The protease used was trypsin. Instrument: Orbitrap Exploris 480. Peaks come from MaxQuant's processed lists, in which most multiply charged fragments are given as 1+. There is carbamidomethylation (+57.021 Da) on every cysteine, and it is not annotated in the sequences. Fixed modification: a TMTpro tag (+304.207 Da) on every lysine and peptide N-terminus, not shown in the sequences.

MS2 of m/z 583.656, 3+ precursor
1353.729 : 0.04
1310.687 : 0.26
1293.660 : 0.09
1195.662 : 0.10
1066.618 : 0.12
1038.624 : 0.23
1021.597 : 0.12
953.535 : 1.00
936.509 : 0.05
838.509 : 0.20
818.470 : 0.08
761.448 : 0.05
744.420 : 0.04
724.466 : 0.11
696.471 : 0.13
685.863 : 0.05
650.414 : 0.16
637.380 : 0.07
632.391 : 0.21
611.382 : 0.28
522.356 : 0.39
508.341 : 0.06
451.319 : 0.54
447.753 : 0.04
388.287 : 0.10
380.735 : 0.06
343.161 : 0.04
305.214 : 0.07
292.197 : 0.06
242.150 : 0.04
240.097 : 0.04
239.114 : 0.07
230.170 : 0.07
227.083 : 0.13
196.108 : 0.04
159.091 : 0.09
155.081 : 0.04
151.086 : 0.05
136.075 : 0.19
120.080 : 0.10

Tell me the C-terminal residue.
Lysine, symbol K.

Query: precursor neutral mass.
Take the m/z, subtract 1.00728, multiply what remains by 3, and you get 1747.946 Da.

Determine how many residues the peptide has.
9 residues in total.

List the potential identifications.
IVDWYMEGK
ID confidence: 0.99
Runners-up: none in contention

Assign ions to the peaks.
ion	m/z
y1	451.319
b3	632.391
imm(Y)	136.075
imm(W)	159.091
b4	818.470
y3	637.380
tag ion	305.214
y2	508.341

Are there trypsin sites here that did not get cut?
No site was missed.